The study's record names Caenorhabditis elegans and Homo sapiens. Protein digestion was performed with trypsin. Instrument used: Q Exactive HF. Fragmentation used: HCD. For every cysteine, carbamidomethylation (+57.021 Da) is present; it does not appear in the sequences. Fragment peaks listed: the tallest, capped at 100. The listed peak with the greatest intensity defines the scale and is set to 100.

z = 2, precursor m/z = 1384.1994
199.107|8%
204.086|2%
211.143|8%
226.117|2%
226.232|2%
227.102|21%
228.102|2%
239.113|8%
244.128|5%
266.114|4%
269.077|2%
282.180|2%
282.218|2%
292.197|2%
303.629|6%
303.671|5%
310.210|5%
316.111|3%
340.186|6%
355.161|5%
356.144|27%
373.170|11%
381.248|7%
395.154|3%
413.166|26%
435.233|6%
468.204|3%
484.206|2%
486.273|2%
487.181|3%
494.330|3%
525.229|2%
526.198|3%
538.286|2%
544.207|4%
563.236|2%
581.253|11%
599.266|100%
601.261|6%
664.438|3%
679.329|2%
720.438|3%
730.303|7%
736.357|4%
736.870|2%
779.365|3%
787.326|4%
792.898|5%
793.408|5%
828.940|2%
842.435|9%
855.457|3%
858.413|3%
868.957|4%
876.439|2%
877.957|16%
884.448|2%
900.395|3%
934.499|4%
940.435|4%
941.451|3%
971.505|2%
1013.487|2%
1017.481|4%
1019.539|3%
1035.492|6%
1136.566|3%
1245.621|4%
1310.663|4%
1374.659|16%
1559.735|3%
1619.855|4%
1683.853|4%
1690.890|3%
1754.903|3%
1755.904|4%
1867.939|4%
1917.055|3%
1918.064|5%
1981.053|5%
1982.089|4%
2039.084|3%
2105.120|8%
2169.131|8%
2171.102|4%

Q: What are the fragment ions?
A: 244.13 [y3 +GPA] | 373.17 [y4 +E] | 599.27 [y6 +PE] | 730.30 [y7 +M] | 787.33 [y8 +G] | 900.40 [y9 +L] | 1013.49 [y10 +L] | 239.11 [b2 +TH] | 435.23 [b4 +PV] | 679.33 [b6 +PM[+15.9949]] | 1035.49 [b10] | 1245.62 [b12 +PL] | 1374.66 [b13 +E] | 736.36 [b14^2 +P] | 792.90 [b15^2 +L] | 1683.85 [b16 +V] | 842.44 [b16^2] | 1754.90 [b17 +A] | 877.96 [b17^2] | 934.50 [b18^2 +L] | 1981.05 [b19 +L] | 1019.54 [b20^2 +G] | 2169.13 [b21 +M] | 226.12 [y3-H2O] | 355.16 [y4-H2O] | 484.21 [y5-H2O] | 581.25 [y6-H2O] | 1017.48 [b10-H2O] | 1310.66 [b13-CH4SO] | 868.96 [b17-H2O^2] | 199.11 [internal TP] | 211.14 [internal PL] | 227.10 [internal EP] | 310.21 [internal PLV] | 316.11 [internal EEG] | 340.19 [internal PLE] | 356.14 [internal PEE] | 381.25 [internal PLVA] | 413.17 [internal PEEG] | 487.18 [internal MPEE] | 494.33 [internal PLVAL] | 538.29 [internal PTPLE] | 601.26 [internal PM[+15.9949]GTPT] | 1755.90 [b17 13C]

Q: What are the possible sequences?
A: THPVPM[+15.9949]GTPTPLEPLVALLGMPEEGPA
Confidence: confident

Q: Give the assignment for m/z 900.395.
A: The identity of the m/z 900.395 peak is y9: the last 9 residues (LGMPEEGPA), charge 1+.